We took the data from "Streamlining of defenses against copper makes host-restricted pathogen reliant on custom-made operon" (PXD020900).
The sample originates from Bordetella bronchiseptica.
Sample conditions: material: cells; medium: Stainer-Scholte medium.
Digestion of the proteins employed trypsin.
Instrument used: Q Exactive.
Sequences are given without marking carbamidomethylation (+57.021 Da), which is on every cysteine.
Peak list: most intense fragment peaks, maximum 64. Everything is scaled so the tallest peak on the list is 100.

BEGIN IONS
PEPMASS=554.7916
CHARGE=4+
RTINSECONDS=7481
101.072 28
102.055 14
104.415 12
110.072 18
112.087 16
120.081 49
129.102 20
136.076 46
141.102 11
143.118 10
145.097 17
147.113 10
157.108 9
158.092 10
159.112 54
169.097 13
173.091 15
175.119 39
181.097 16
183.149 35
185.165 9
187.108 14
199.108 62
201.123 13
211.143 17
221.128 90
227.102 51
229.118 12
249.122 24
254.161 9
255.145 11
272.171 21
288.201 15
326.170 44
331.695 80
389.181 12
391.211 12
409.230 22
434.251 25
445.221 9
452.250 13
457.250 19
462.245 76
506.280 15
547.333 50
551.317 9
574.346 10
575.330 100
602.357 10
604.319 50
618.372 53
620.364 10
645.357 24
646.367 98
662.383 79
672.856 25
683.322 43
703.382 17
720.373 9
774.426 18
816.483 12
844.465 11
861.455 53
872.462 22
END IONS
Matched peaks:
| m/z | ion |
|---|---|
| 175.119 | y1 +R |
| 272.171 | y2 +P |
| 409.230 | y3 +H |
| 662.383 | y5 +PR |
| 331.695 | y5++ |
| 672.856 | y11++ |
| 391.211 | b3 +RAY |
| 462.245 | b4 +A |
| 575.330 | b5 +I |
| 646.367 | b6 +A |
| 872.462 | b8 +PE |
| 720.373 | b13++ |
| 157.108 | y1-H2O |
| 158.092 | y1-NH3 |
| 254.161 | y2-H2O |
| 255.145 | y2-NH3 |
| 645.357 | y5-NH3 |
| 445.221 | b4-NH3 |
| 434.251 | a4 |
| 547.333 | a5 |
| 618.372 | a6 |
| 844.465 | a8 |
| 326.170 | int PLD |
| 683.322 | int PLDLED |
| 102.055 | immonium E |
| 110.072 | immonium H |
| 112.087 | immonium R-NH3 |
| 136.076 | immonium Y |
Interpretation: RAYAIAPEPLDLEDPRHPR
Confidence in the match: fairly confident, 90%
Other contenders: n/a
Mods: none | Monoisotopic mass: 2215.1498 Da | Intensity explained: 53% | Source protein: 2,3-bisphosphoglycerate-dependent phosphoglycerate mutase (gpmA, Q7WQN2) | Neutral mass: 2215.137 Da | Residues the ladder does not order: R1-Y3, P7-E8, P9-E13, P15-R16